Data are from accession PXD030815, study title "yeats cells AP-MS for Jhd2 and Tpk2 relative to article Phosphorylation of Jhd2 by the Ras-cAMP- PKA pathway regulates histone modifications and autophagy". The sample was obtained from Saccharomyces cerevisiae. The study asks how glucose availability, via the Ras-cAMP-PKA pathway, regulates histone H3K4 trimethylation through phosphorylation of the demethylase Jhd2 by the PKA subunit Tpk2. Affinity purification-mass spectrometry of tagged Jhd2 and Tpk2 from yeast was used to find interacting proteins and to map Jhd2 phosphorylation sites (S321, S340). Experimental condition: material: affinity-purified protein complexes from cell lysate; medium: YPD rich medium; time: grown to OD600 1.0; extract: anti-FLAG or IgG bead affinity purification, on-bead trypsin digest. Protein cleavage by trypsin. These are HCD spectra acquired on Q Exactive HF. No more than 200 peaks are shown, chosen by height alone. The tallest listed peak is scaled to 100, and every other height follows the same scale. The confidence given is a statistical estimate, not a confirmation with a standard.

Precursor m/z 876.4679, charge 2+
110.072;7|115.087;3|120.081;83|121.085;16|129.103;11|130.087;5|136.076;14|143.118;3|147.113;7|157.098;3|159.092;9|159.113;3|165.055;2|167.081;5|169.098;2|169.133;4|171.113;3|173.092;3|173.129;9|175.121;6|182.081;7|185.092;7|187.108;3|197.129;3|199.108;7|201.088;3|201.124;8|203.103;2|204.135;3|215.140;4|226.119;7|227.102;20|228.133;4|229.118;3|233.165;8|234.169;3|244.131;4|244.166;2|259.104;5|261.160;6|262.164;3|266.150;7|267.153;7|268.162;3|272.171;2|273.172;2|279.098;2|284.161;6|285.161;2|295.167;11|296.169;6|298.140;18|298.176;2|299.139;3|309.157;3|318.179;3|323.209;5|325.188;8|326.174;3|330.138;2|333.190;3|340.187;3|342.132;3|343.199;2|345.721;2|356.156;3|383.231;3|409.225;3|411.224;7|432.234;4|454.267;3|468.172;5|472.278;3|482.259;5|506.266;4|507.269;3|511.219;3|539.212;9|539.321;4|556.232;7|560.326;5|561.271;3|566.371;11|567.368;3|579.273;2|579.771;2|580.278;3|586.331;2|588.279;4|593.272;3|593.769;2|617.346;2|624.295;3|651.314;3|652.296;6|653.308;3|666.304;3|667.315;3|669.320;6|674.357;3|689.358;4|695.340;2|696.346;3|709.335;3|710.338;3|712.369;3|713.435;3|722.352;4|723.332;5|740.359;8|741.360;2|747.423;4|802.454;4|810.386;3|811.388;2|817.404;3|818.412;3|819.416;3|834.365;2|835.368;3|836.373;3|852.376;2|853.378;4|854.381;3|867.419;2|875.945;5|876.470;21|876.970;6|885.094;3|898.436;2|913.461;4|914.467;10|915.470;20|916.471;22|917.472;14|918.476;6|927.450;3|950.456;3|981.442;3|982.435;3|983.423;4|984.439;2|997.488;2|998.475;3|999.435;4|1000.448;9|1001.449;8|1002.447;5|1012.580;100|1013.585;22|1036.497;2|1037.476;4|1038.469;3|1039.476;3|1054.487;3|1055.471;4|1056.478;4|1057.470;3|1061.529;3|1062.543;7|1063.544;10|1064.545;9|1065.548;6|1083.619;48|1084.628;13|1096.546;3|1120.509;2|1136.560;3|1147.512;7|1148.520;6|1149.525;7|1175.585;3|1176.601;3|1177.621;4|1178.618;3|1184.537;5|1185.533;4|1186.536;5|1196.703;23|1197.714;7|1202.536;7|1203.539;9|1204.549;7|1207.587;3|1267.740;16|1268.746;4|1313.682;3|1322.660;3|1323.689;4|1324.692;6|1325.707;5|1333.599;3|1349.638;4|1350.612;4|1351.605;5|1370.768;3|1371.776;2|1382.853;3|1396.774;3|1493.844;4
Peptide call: SGNPEALAPLLENISAR (confidence 99%)
PTMs: none
Theoretical neutral mass: 1750.9214 Da
Backbone bonds with an ion: 10 of 16
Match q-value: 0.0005
Residues whose order the peaks leave open: S1-N3, P9-L10, E12-I14, S15-A16
Labelled peaks: 1012.580 y9, 1083.619 y10, 1196.703 y11, 1013.585 y9 isotope, 876.470 parent++, 298.140 internal PEA, 1267.740 y12, 1084.628 y10 isotope, 539.212 b6-NH3, 740.359 b8, 411.224 internal PEAL, 1197.714 y11 isotope, 556.232 b6, 652.296 b7-NH3, 175.121 y1, 876.970 parent++ isotope, 669.320 b7, 723.332 b8-NH3, 259.104 b3, 468.172 b5-NH3, 482.259 internal PEALA, 722.352 b8-H2O, 689.358 y6, 1268.746 y12 isotope, 747.423 y14++, 802.454 y7, 1493.844 y14, 1396.774 y13, 356.156 b4, 333.190 y3, 1175.585 b12-NH3, 651.314 b7-H2O, 712.369 a8, 741.360 b8 isotope